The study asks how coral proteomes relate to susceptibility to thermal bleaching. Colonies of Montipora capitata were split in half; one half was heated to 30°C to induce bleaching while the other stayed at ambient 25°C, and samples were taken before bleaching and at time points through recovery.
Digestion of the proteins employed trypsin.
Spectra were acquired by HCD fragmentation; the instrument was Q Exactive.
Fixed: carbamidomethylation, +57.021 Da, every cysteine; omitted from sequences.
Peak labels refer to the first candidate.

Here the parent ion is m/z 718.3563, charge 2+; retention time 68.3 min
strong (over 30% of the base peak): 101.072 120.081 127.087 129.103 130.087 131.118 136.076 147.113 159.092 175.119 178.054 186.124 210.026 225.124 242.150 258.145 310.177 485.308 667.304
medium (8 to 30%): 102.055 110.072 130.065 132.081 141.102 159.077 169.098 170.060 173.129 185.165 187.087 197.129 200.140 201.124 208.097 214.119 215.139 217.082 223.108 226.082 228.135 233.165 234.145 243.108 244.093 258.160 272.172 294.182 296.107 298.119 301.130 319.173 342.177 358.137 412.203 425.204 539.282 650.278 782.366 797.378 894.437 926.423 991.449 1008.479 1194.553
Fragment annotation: 147.113 y1, 310.177 y2, 425.204 y3, 667.304 y5, 894.437 y7, 1008.479 y8, 1194.553 y9, 242.150 b2, 129.103 y1-H2O, 130.087 y1-NH3, 650.278 y5-NH3, 991.449 y8-NH3, 225.124 b2-NH3, 342.177 int NNL, 358.137 int NQD, 101.072 imm Q, 136.076 imm Y, 159.092 imm W
Peptide: LQWNNLNQDYK, 99%
Chemical formula: C64H94N18O20 | Calculated monoisotopic mass: 1434.6892 Da | Mass error: +6.2 ppm | Explained intensity: 41% | Cleavages seen: 7 of 10 | Precursor neutral mass: 1434.698 Da